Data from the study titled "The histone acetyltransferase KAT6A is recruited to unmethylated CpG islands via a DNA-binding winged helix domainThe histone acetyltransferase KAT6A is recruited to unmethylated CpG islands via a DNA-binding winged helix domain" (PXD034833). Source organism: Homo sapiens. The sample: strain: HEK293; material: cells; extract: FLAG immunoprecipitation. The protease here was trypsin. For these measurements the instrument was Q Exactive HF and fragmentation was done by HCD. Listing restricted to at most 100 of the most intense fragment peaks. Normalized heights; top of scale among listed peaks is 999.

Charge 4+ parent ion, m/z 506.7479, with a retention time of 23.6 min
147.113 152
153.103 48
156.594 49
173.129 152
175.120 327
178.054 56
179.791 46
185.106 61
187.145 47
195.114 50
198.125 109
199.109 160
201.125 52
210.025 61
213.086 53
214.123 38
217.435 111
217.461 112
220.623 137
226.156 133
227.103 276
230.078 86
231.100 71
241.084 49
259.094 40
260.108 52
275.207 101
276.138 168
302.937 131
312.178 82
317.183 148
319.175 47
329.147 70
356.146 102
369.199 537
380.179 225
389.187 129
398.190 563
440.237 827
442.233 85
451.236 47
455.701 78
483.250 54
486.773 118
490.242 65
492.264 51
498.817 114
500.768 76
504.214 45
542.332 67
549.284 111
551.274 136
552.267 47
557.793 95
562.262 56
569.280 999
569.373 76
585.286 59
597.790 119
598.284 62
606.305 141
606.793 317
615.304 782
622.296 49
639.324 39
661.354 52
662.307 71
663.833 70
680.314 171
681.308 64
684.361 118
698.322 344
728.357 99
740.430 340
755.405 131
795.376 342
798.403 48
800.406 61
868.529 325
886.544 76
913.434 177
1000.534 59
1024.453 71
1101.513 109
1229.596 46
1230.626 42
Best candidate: KSTPKEETVNDPEEAGHR, probability 99%
Modifications: none
Calculated monoisotopic mass: 2022.9607 Da
Matched intensity: 72%
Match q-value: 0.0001
Measured neutral mass: 2022.962 Da
Order not shown by the fragments: K1-T3, P4-K5
Ions assigned: y2++ (156.594); TV-CO internal (173.129); y1 (175.120); y3++ (185.106); b2-H2O (198.125); b2-NH3 (199.109); TV internal (201.125); DP internal (213.086); y4++ (220.623); PK internal (226.156); PE internal (227.103); ND internal (230.078); ET internal (231.100); EE-H2O internal (241.084); EE internal (259.094); y5-H2O++ (276.138); y2 (312.178); b3 (317.183); VND internal (329.147); PEE internal (356.146); y3 (369.199); y7-H2O++ (389.187); y7++ (398.190); y4 (440.237); b8-H2O++ (442.233); b8++ (451.236); y8++ (455.701); b9-NH3++ (492.264); b9++ (500.768); y9-NH3++ (504.214); b5 (542.332); b10-NH3++ (549.284); y5-H2O (551.274); b10++ (557.793); y10++ (562.262); y5 (569.280); PKEET internal (585.286); b11-H2O++ (606.305); b11-NH3++ (606.793); b11++ (615.304); b12++ (663.833); y6-H2O (680.314); PKEETV internal (684.361); y6 (698.322); b13++ (728.357); y7 (795.376); b7 (800.406); b9 (1000.534); y9 (1024.453); b11 (1229.596)